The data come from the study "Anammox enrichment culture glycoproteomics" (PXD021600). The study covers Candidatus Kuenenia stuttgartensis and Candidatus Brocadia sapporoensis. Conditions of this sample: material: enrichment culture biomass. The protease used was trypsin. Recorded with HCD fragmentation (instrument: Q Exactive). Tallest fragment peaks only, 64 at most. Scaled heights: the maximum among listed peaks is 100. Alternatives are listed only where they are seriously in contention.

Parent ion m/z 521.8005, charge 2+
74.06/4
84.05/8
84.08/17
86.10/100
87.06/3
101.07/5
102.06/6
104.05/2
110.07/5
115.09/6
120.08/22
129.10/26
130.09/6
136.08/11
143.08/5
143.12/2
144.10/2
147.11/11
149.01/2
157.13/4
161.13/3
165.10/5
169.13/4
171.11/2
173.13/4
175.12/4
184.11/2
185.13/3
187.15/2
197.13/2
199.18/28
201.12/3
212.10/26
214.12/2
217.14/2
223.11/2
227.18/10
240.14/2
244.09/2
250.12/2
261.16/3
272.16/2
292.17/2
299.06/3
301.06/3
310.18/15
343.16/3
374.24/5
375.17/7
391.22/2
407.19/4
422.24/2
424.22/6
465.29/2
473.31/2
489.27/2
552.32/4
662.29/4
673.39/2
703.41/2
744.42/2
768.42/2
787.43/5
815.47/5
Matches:
1) AAIGIQDLNK | 0.99
Modified residues: none; Chemical formula: C45H79N13O15; Calculated mass: 1041.5819 Da; Error: +4.4 ppm; Intensity explained: 46%; Bond coverage: 6 of 9; From protein: RidA family protein (KsCSTR_11150, Q1PYJ8); Precursor neutral mass: 1041.586 Da
Fragment annotation: {"immonium Q-NH3": 84.05, "immonium K-NH3": 84.08, "immonium L/I": 86.10, "immonium N": 87.06, "immonium Q": 101.07, "a2": 115.09, "y1-H2O": 129.10, "y1-NH3": 130.09, "b2": 143.08, "y1": 147.11, "y2": 261.16, "int(DLN)": 343.16, "y3": 374.24, "y4": 489.27, "y7": 787.43}
Another precursor seems to contribute: ILAAAEVNIK (2+, m/z 521.32): b2 227.18, y4 473.31, y6 673.39, y7 744.42, y8 815.47